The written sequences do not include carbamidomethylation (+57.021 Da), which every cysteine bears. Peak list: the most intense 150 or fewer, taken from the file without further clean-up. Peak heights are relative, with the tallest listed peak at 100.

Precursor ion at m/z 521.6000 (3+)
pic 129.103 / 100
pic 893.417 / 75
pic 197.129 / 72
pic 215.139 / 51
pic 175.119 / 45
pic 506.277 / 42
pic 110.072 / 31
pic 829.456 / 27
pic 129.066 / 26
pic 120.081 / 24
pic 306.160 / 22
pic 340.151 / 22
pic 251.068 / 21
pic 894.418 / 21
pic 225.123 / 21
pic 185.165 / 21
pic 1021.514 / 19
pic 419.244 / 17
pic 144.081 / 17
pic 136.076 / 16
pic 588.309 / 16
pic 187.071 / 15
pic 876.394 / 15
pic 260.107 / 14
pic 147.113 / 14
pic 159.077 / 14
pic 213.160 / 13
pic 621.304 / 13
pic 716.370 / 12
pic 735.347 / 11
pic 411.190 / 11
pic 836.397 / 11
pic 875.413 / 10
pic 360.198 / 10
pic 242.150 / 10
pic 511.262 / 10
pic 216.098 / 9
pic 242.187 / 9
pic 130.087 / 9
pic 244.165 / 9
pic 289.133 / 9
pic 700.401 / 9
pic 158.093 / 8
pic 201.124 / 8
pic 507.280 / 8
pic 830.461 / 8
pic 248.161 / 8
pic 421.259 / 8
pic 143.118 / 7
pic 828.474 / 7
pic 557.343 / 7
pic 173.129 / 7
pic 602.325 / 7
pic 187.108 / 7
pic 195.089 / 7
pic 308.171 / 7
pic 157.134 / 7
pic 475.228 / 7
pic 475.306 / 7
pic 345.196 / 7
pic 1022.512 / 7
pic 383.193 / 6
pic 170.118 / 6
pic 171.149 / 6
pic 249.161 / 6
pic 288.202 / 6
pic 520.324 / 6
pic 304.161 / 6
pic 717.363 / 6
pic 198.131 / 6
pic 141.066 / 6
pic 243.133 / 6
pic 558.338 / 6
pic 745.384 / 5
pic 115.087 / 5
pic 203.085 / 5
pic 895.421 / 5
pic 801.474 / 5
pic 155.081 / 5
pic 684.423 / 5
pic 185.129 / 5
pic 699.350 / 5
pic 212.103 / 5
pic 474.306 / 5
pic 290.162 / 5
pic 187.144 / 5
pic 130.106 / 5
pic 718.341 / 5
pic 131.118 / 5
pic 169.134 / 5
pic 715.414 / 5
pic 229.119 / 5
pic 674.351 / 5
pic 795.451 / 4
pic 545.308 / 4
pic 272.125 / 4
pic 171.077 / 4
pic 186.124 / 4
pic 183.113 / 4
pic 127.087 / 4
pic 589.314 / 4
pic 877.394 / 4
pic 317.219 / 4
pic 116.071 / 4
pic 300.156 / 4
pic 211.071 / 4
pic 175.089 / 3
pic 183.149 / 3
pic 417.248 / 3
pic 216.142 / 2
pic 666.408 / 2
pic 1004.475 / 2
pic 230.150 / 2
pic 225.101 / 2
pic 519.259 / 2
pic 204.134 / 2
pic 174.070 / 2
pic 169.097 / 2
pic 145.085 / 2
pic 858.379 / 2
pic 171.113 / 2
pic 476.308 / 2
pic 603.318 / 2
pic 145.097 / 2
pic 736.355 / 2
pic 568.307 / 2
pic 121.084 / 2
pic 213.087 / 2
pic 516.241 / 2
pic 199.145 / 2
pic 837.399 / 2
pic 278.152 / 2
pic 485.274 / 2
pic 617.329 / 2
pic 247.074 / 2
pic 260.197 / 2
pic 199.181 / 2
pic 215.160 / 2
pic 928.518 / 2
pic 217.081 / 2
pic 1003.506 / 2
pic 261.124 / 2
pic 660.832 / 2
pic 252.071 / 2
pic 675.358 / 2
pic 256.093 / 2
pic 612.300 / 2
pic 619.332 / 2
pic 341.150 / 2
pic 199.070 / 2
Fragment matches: 893.42 = y8; 215.14 = a2; 175.12 = y1; 506.28 = y4; 306.16 = y2; 340.15 = b3-H2O; 894.42 = y8 isotope; 225.12 = b2-H2O; 1021.51 = y9; 419.24 = y3; 876.39 = y8-NH3; 621.30 = y5; 735.35 = y6; 411.19 = b4-H2O; 836.40 = y7; 875.41 = y8-H2O; 511.26 = y9(2+); 289.13 = y2-NH3; 158.09 = y1-NH3; 507.28 = y4 isotope; 1022.51 = y9 isotope; 243.13 = b2; 895.42 = y8 2nd isotope; 877.39 = y8-NH3 isotope; 300.16 = int(IDA); 216.14 = a2 isotope; 603.32 = y11(2+); 736.36 = y6 isotope; 837.40 = y7 isotope; 1003.51 = y9-H2O; 660.83 = y12(2+)
Proposed sequence: EIDALKGTNDSLMR
Match probability: 0.99
Intensity explained: 34%; Bonds covered: 11 of 13; Species: Homo sapiens; Measured neutral mass: 1561.778 Da; Stretches of unproven order: E1-I2, A4-L5

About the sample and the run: The sample is from Homo sapiens. Sample conditions: material: colon mucosa biopsy (sigmoid); clinical group: ulcerative colitis (non-inflamed tissue); method: nanoLC C18, Q Exactive Plus, positive DDA, label-free. Acquired with HCD fragmentation.